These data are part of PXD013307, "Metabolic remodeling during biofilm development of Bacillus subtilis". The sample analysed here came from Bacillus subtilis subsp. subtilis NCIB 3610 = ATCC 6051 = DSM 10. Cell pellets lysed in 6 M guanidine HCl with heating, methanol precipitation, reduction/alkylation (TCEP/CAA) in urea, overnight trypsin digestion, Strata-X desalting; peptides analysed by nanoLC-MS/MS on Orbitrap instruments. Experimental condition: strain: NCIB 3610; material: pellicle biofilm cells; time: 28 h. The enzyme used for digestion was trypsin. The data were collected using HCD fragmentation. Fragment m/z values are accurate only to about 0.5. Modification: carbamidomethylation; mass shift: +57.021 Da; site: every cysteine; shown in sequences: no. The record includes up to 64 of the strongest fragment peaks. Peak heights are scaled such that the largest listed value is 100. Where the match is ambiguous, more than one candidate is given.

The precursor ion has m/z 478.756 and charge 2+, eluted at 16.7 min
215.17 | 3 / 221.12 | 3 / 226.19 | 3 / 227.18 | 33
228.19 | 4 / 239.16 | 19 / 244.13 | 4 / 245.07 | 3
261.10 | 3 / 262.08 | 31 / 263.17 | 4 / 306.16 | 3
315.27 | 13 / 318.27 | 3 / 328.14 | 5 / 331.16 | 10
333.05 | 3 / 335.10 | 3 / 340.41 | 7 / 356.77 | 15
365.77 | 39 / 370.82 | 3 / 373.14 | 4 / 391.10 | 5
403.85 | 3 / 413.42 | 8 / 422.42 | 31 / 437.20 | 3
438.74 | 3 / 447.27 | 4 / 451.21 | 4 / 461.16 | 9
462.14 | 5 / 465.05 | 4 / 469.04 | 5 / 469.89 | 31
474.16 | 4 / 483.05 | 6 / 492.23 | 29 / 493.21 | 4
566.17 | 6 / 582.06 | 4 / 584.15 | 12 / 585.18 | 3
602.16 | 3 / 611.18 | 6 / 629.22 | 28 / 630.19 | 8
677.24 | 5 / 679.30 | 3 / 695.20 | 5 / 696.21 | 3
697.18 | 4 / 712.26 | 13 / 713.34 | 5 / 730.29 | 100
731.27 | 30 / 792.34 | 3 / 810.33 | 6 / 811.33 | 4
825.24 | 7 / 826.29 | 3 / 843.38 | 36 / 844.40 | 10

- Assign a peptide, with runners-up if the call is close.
  ILTHTEDK (confidence 0.99)

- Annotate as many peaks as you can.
  227.18 is b2, 244.13 is y2-H2O, 262.08 is y2, 315.27 is y5^2, 328.14 is b3, 356.77 is y6-H2O^2, 365.77 is y6^2, 373.14 is y3-H2O, 391.10 is y3, 413.42 is y7-H2O^2, 422.42 is y7^2, 437.20 is a4, 447.27 is b4-H2O, 469.89 is precursor-H2O^2, 474.16 is y4-H2O, 492.23 is y4, 493.21 is y4 13C, 629.22 is y5, 630.19 is y5 13C, 677.24 is b6-H2O, 712.26 is y6-H2O, 730.29 is y6, 731.27 is y6 13C, 792.34 is b7-H2O, 810.33 is b7, 811.33 is b7 13C, 843.38 is y7, 844.40 is y7 13C

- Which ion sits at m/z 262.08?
  At m/z 262.08 the ion is y2, which denotes the last 2 residues (DK), charge 1+.

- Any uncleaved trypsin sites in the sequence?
  Count: 0.

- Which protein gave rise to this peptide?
  ATP-dependent Clp protease proteolytic subunit (clpP, P80244), residues 189 to 196.